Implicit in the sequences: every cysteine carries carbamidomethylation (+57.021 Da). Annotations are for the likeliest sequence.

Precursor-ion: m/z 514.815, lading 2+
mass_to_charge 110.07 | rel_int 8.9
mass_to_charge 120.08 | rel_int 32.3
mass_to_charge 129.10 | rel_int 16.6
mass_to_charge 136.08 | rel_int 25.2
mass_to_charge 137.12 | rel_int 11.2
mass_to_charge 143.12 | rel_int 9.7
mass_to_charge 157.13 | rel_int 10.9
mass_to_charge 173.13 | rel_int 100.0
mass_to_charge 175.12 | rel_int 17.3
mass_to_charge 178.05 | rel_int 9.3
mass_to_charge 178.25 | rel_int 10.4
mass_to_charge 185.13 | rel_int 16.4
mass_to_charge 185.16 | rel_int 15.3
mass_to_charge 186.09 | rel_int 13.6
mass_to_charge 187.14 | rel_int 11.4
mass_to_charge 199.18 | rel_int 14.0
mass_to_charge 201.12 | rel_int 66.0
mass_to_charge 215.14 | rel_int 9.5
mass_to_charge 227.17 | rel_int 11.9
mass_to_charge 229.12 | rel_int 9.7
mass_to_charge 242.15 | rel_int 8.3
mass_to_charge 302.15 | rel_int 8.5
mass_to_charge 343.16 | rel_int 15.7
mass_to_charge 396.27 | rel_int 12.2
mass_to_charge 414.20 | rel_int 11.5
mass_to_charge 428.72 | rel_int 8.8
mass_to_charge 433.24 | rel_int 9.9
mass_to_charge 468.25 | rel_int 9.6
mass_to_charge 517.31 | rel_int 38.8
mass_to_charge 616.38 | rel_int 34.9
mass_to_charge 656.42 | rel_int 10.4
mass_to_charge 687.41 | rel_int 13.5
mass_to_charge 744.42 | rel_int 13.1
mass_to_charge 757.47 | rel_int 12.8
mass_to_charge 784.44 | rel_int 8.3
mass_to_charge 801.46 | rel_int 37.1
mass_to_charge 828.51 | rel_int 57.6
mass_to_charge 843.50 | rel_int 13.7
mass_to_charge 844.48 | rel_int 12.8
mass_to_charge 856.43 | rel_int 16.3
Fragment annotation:
396.27: y3
656.42: y5
757.47: y6
828.51: y7
201.12: b2
137.12: y1-H2O
173.13: a2
433.24: ATFI internal
120.08: F immonium
Proposed peptide: TVATFILQK[Label:13C(6)15N(2)] - 99%
PTMs: a heavy SILAC label on K9; Molecular formula: C42[13C]6H81N9[15N]2O13; Intensity explained: 40%; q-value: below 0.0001; Protein's organism: Homo sapiens; Observed mass: 1027.615 Da; Residues whose order the peaks leave open: T1-V2, F5-I6, L7-K9

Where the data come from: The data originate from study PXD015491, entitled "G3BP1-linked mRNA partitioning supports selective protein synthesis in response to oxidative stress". This one is from Homo sapiens. The study asks how the stress granule nucleator G3BP1 partitions mRNAs and proteins under arsenite-induced oxidative stress in prostate cancer PC-3 cells. For proteomics, APEX proximity labelling compared heavy SILAC cells expressing APEX-G3BP1 with light SILAC cells expressing empty APEX vector, with or without arsenite. Biotinylated proteins were pulled down with streptavidin and the light and heavy samples were mixed per run. Sample details: strain: PC-3; material: cells; extract: streptavidin pull-down of APEX-biotinylated proteins; silac mix: light empty-vector APEX control and heavy APEX-G3BP1. Proteins were cut into peptides with trypsin. Mass spectrometer: Orbitrap Fusion Lumos. Fragmentation method: HCD.